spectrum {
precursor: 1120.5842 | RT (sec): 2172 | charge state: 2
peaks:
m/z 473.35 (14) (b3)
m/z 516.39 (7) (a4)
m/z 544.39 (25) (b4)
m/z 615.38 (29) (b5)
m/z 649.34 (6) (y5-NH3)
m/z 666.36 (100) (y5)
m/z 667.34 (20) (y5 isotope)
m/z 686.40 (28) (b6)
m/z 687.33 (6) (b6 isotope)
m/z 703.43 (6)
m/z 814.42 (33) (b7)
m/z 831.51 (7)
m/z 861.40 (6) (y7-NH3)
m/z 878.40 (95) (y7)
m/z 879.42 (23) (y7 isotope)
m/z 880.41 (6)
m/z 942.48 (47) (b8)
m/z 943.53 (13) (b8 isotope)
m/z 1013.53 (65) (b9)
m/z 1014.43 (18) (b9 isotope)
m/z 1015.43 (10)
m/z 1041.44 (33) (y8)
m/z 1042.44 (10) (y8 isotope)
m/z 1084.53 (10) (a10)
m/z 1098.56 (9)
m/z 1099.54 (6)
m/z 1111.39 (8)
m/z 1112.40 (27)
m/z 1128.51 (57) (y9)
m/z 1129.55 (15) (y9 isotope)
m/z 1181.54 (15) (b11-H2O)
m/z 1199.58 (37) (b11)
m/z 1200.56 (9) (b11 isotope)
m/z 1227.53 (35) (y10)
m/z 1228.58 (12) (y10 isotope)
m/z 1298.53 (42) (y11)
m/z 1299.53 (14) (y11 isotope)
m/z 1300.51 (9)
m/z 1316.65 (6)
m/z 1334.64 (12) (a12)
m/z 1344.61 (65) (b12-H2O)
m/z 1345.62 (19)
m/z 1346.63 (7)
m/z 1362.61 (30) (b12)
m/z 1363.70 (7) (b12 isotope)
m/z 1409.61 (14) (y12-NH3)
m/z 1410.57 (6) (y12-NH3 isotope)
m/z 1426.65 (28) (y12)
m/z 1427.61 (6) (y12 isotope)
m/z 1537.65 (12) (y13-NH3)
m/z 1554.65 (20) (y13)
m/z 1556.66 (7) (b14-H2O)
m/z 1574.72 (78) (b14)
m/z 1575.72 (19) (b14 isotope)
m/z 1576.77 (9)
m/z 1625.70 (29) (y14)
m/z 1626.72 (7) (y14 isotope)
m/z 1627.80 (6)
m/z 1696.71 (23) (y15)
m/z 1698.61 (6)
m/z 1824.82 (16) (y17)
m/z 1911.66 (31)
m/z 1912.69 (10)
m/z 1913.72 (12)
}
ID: [+229.1629]-VSGAAAQQAVSYPDNLTYR (confidence 0.99)
Calculated mass: 2239.1436 Da; Precursor error: +4.6 ppm; Matched intensity: 86%; Bond coverage: 12 of 18; Protein: Diacylglycerol O-acyltransferase 1 (Dgat1, Q9Z2A7); Protein positions: 243-261; Protein's organism: Mus musculus; Neutral mass: 2239.154 Da; Residues the ladder does not order: V1-S2, P13-D14, N15-R19

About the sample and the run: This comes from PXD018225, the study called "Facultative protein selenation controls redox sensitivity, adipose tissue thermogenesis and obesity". Material from Mus musculus was analysed. Proteins were digested with trypsin. Spectra from LTQ Orbitrap Velos, fragmentation method CID. Fragments were measured at unit resolution, so match them within 0.5 m/z.